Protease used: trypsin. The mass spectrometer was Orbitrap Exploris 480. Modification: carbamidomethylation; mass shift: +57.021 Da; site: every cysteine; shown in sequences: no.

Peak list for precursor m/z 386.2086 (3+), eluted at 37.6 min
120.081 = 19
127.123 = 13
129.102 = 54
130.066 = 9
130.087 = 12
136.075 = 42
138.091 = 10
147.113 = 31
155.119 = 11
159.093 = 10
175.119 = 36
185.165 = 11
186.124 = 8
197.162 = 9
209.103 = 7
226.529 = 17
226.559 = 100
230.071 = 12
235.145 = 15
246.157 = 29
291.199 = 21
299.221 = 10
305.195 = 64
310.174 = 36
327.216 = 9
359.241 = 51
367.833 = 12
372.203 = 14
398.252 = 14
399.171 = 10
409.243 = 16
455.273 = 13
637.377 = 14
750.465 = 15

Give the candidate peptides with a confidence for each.
GKWPDDVIAR
How sure: 98%

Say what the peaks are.
W immonium (159.093), y1+ (175.119), b2+ (186.124), y2+ (246.157), y3+ (359.241), b3+ (372.203)

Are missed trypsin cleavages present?
Yes: after K2 (1 in all).

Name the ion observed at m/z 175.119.
m/z 175.119 is y1+: the last residue (R), charge 1+.